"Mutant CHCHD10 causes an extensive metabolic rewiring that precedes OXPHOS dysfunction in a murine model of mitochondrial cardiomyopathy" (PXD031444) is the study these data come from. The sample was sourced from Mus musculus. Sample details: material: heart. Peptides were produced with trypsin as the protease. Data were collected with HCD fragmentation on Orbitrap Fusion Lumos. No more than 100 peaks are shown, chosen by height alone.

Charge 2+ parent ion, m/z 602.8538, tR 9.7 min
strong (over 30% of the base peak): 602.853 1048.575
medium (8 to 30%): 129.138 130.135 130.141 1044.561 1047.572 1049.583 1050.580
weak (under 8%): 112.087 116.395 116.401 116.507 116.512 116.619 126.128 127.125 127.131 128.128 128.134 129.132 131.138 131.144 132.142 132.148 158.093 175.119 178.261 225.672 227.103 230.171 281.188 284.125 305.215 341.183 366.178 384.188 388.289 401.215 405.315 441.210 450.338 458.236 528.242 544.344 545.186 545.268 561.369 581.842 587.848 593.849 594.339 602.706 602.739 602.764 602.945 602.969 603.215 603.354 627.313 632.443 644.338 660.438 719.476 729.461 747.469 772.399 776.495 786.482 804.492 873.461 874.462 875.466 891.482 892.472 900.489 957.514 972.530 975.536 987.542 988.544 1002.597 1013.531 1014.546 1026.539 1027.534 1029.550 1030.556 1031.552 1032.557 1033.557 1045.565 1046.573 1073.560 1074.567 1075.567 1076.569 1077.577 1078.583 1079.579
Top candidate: [TMTpro]-KQVSGPER
Match confidence: 0.55
Lower-ranked matches: K[TMTpro]QVSGPER 0.25; something else 0.20
The peaks do not settle the modification site.
Assigned peaks (best match): 602.853 prec^2+, 129.138 reporter, 130.141 reporter, 130.135 reporter, 132.148 reporter, 131.138 reporter, 129.132 reporter, 126.128 reporter, 128.128 reporter, 127.125 reporter, 175.119 y1, 561.369 b2, 127.131 reporter, 660.438 b3, 804.492 b5, 384.188 y3-NH3, 441.210 y4-NH3, 132.142 reporter, 747.469 b4, 593.849 prec-H2O^2+, 458.236 y4, 131.144 reporter, 545.268 y5, 305.215 intact tag, 528.242 y5-NH3, 401.215 y3, 644.338 y6, 632.443 a3, 594.339 prec-NH3^2+, 776.495 a5, 729.461 b4-H2O, 786.482 b5-H2O, 627.313 y6-NH3, 719.476 a4, 158.093 y1-NH3, 544.344 b2-NH3, 128.134 reporter, 405.315 a1, 772.399 y7, 112.087 imm R-NH3